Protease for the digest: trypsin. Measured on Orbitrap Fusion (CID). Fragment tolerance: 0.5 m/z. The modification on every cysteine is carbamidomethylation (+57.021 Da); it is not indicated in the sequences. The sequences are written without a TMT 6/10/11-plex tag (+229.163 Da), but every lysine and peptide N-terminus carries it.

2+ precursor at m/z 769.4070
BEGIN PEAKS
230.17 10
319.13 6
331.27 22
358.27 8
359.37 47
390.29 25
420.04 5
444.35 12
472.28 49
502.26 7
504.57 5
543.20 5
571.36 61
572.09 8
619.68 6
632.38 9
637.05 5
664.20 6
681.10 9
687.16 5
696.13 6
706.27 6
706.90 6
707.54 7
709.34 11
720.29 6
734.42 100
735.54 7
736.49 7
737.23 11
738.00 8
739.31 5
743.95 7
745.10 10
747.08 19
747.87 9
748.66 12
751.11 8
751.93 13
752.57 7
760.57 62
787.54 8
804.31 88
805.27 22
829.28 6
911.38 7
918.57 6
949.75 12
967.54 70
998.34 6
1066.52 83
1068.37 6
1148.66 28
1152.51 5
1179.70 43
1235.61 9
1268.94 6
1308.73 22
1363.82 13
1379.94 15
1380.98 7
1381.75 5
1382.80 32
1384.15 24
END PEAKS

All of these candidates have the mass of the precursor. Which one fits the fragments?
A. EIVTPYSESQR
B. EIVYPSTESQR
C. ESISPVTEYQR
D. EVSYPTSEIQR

B, EIVYPSTESQR.

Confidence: 0.99
Ions assigned: 390.29 is y3, 707.54 is y6, 804.31 is y7, 967.54 is y8, 1066.52 is y9, 1179.70 is y10, 359.37 is b1, 472.28 is b2, 571.36 is b3, 734.42 is b4, 918.57 is b6, 1148.66 is b8, 1235.61 is b9, 1363.82 is b10, 502.26 is y4-NH3, 787.54 is y7-NH3, 331.27 is a1, 444.35 is a2, 760.57 is parent-H2O++, 735.54 is b4 iso1, 805.27 is y7 iso1